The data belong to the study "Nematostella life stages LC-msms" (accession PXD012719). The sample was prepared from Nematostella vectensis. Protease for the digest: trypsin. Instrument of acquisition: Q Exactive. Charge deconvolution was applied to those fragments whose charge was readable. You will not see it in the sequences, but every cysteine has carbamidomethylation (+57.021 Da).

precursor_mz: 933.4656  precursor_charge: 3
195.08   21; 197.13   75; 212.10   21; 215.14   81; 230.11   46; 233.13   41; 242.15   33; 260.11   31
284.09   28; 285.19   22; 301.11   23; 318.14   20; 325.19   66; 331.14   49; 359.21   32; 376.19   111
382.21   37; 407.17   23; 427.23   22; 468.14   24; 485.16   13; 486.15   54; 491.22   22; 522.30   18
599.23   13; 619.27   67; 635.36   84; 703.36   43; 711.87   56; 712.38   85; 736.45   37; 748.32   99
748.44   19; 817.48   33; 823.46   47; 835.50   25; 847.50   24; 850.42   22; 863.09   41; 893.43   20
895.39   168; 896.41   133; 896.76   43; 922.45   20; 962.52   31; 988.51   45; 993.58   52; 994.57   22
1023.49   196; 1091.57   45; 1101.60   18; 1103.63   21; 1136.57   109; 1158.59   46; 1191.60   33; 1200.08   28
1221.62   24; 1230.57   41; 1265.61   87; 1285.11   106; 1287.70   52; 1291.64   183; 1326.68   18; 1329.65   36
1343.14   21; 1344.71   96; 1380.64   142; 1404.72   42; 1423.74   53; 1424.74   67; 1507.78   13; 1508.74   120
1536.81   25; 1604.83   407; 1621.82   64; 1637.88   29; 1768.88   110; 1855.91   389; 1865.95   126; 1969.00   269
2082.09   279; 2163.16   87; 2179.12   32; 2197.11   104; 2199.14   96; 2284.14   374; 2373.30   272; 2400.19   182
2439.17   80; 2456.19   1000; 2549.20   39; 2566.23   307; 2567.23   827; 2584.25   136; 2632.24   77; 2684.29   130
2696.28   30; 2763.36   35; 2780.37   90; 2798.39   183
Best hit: LTQGDSDLLSFLKDEIKFEQDNSR, probability 0.99
Error: -0.7 ppm
Share of listed intensity explained: 59%
Backbone bonds with an ion: 21 of 23
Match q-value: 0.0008
Source protein: Complement component 1 Q subcomponent-binding protein, mitochondrial (NEMVEDRAFT_v1g236681, A7RVJ1)
Protein positions: 63-86
Order not shown by the fragments: N22-R24
Annotated peaks: b2-H2O+ at 197.13; int. TQ-H2O at 212.10; b2+ at 215.14; int. TQ at 230.11; int. QGD at 301.11; b3-H2O+ at 325.19; y3+ at 376.19; b4-H2O+ at 382.21; y4+ at 491.22; y5+ at 619.27; y6+ at 748.32; y7+ at 895.39; y8+ at 1023.49; y9+ at 1136.57; y20++ at 1200.08; y10+ at 1265.61; y23++ at 1343.14; y11+ at 1380.64; y12+ at 1508.74; y13+ at 1621.82; y14+ at 1768.88; y15+ at 1855.91; y16+ at 1969.00; y17+ at 2082.09; y18+ at 2197.11; y19+ at 2284.14; y21-NH3+ at 2439.17; y21+ at 2456.19; y22-H2O+ at 2566.23; y22-NH3+ at 2567.23; y22+ at 2584.25; precursor+ at 2798.39